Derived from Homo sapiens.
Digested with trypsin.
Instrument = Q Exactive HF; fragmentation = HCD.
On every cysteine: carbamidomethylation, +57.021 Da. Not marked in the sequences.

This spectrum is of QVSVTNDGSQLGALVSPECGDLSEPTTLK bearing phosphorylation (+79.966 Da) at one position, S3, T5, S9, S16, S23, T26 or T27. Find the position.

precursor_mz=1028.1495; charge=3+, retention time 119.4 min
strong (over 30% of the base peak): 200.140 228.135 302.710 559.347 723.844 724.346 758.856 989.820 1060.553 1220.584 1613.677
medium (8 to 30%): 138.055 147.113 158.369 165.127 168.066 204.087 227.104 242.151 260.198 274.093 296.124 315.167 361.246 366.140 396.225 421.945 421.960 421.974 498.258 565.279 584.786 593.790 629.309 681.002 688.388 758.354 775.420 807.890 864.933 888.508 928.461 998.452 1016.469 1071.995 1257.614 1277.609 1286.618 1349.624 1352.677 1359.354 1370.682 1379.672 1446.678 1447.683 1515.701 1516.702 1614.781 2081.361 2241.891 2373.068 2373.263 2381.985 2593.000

Judged by b10 at 1016.469, b13 at 1257.614 and y14 at 1613.677, the fit is to S16 and not to S9. Agreement with y13++ at 723.844, y10 at 1060.553 and y11 at 1220.584 is found for S16 but not for S23. Agreement with y5 at 559.347, y13++ at 723.844 and y11 at 1220.584 is found for S16 but not for T26. Site assignment: S16 (QVSVTNDGSQLGALVS[Phospho]PECGDLSEPTTLK).

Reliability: confident, 99%
Interpreted peaks: 147.113 = y1 | 200.140 = a2 | 227.104 = internal PE | 228.135 = b2 | 242.151 = internal QL | 260.198 = y2 | 315.167 = b3 | 361.246 = y3 | 396.225 = b4-H2O | 498.258 = b5-NH3 | 559.347 = y5 | 688.388 = y6 | 723.844 = y13++ | 724.346 = y13++ isotope | 758.354 = y14-H3PO4++ | 758.856 = y14-H3PO4++ isotope | 775.420 = y7 | 807.890 = y15-H3PO4++ | 888.508 = y8 | 928.461 = y18-H3PO4++ | 998.452 = b10-H2O | 1016.469 = b10 | 1060.553 = y10 | 1220.584 = y11 | 1257.614 = b13 | 1349.624 = y12 | 1352.677 = b14-H2O | 1370.682 = b14 | 1446.678 = y13 | 1447.683 = y13 isotope | 1515.701 = y14-H3PO4 | 1516.702 = y14-H3PO4 isotope | 1613.677 = y14 | 1614.781 = y15-H3PO4